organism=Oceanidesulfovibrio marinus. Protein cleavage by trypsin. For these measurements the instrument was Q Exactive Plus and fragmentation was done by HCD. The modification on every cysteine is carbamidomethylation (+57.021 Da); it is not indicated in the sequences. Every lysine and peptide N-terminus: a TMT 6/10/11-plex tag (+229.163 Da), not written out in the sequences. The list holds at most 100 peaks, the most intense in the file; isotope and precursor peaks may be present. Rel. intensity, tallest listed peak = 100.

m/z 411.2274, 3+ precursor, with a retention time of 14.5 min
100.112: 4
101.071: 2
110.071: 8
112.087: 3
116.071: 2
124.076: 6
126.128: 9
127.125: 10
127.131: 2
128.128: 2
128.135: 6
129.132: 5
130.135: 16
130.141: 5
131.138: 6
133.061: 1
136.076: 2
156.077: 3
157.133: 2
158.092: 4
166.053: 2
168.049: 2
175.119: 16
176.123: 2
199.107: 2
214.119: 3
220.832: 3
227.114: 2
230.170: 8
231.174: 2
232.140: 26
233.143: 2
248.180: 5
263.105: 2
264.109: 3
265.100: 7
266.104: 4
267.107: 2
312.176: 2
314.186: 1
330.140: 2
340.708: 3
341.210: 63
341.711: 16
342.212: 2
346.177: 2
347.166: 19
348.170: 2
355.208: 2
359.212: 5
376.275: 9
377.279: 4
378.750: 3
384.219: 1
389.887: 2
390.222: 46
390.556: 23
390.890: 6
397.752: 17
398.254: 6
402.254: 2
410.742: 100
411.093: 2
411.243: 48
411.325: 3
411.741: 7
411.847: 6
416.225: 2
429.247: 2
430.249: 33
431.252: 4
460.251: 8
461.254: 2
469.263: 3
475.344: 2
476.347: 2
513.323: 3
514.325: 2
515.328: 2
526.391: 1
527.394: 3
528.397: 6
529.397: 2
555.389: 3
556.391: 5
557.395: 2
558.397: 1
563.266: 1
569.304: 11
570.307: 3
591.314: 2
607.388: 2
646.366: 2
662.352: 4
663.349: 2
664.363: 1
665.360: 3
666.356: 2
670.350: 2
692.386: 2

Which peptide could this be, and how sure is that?
* EAPM(ox)VINGR: 0.95

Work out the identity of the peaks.
430.249 b2; 232.140 y2; 130.135 reporter; 175.119 y1; 127.125 reporter; 126.128 reporter; 230.170 whole tag; 131.138 reporter; 128.135 reporter; 129.132 reporter; 359.212 b1; 130.141 reporter; 431.252 b2 isotope; 158.092 y1-17; 112.087 immonium R-17; 176.123 y1 isotope; 128.128 reporter; 127.131 reporter; 231.174 whole tag isotope; 233.143 y2 isotope; 402.254 a2

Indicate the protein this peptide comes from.
Pyruvate:ferredoxin oxidoreductase (nifJ, A0ABX6NC80), residues 353 to 361.

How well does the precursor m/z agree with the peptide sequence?
Calculation gives m/z 411.2271, hence an error of +0.8 ppm.

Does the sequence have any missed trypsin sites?
No missed cleavages.

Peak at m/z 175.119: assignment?
m/z 175.119, ion y1, the last residue (R), charge 1+.